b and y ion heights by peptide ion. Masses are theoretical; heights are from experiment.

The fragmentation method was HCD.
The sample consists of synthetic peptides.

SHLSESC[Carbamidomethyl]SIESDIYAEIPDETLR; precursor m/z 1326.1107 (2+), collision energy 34
175.1190	25	y1
225.0982	91	b2
288.2030	17	y2
338.1823	56	b3
518.2933	31	y4
730.3730	100	y6
843.4570	33	y7
1206.6001	29	y10
1332.5372	18	b12

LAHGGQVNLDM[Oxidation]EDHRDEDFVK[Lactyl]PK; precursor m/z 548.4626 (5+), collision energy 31
122.5864	2	y2++
147.1128	27	y1
185.1284	2	b2
244.1656	77	y2
269.1533	10	y6+++
282.6481	3	b6++
322.1874	15	b3
332.1823	4	b7++
345.7129	4	y5++
379.2088	4	b4
403.2263	7	y6++
436.2303	10	b5
444.2816	25	y3
448.2299	9	y10+++
525.2611	6	y8++
543.3501	9	y4
564.2889	100	b6
578.5981	4	y13+++
602.2726	2	b16+++
616.9405	35	y14+++
654.6351	58	y15+++
663.3573	16	b7
671.8411	33	y10++
690.4185	10	y5
692.6495	58	y16+++
729.3546	22	y11++
777.4002	5	b8
793.8759	7	y12++
805.4454	10	y6
867.3936	14	y13++
924.9070	3	y14++
981.4491	3	y15++

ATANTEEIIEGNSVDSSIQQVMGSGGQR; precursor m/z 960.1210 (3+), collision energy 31
173.0921	12	b2
175.1190	36	y1
244.1292	7	b3
303.1775	7	y2
358.1721	22	b4
360.1990	30	y3
417.2205	49	y4
459.2198	27	b5
504.2525	33	y5
524.2537	14	y10++
561.2739	82	y6
588.2624	10	b6
692.3145	100	y7
717.3050	23	b7
791.3829	71	y8
818.3914	20	y16++
830.3890	40	b8
919.4414	57	y9
943.4731	21	b9
968.4449	5	y19++
1047.5000	88	y10
1072.5157	23	b10
1129.5371	17	b11
1160.5841	10	y11
1243.5801	2	b12
1247.6161	11	y12
1334.6481	2	y13
1449.6750	29	y14
1635.7755	1	y16
1749.8185	3	y17
1806.8398	6	y18

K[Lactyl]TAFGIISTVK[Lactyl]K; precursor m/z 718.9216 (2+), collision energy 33
147.1128	33	y1
302.1711	63	b2
347.2289	100	y2
373.2082	76	b3
402.2367	4	b7++
446.2973	25	y3
520.2766	9	b4
547.3450	29	y4
634.3770	76	y5
690.3821	14	b6
747.4611	73	y6
860.5452	17	y7
917.5666	98	y8
1064.6350	77	y9
1135.6721	99	y10
1236.7198	35	y11

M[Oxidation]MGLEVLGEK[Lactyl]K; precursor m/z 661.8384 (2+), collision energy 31
147.1128	51	y1
279.0832	44	b2
336.1046	37	b3
347.2289	89	y2
373.2263	2	y6++
449.1887	17	b4
476.2715	19	y3
494.2897	3	y8++
533.2930	72	y4
588.3207	17	y10++
646.3770	41	y5
677.2997	9	b6
745.4454	47	y6
874.4880	41	y7
976.4478	1	b9
987.5721	8	y8
1044.5935	100	y9
1176.5640	1	b10

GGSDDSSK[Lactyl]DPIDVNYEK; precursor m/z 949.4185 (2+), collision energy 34
147.1128	13	y1
276.1554	12	y2
432.1361	9	b5
439.2187	15	y3
519.1682	11	b6
553.2617	62	y4
652.3301	31	y5
767.3570	34	y6
977.4938	100	y8
1092.5208	45	y9
1292.6368	13	y10
1379.6689	19	y11
1581.7279	10	y13

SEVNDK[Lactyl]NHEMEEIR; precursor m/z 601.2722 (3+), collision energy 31
175.1190	80	y1
217.0819	100	b2
288.2030	37	y2
316.1503	20	b3
339.1680	3	y5++
417.2456	3	y3
430.1932	11	b4
472.2187	20	y7++
629.2982	18	y9++
677.3287	20	y5
686.8117	9	y10++
743.8332	56	y11++
793.3674	48	y12++
806.3713	6	y6
943.4302	14	y7
1057.4731	10	y8
1257.5892	2	y9

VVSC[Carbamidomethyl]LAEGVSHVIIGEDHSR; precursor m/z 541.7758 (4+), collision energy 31
175.1190	56	y1
199.1441	100	b2
215.0980	1	y5+++
257.6221	6	y4++
262.1510	11	y2
286.1761	49	b3
322.1433	3	y5++
350.6541	5	y6++
399.2099	47	y3
407.1961	29	y7++
446.2068	3	b4
450.2371	6	y12+++
463.7382	5	y8++
512.2585	66	y14+++
513.2723	11	y9++
559.2908	3	b5
581.8018	16	y10++
625.3178	42	y11++
626.9758	8	y17+++
643.2794	13	y5
676.3556	10	b13++
700.3009	71	y6
703.3628	89	y13++
759.3705	20	b7
767.8840	33	y14++
803.4026	99	y15++
813.3849	37	y7
859.9446	63	y16++
883.4431	3	b17++
926.4690	80	y8
939.9600	5	y17++
1025.5375	11	y9
1139.5514	1	b11
1162.5963	3	y10
1238.6198	2	b12
1249.6284	15	y11

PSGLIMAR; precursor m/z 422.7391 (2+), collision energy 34
175.1190	26	y1
185.0921	9	b2
242.1135	11	b3
246.1561	3	y2
355.1976	4	b4
377.1966	11	y3
490.2806	18	y4
603.3647	6	y5
660.3862	44	y6
747.4182	100	y7

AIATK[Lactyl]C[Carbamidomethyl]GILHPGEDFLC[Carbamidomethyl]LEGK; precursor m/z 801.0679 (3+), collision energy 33
147.1128	63	y1
185.1284	100	b2
204.1343	47	y2
256.1656	28	b3
333.1768	53	y3
357.2133	16	b4
446.2609	31	y4
606.2916	13	y5
981.4710	16	y8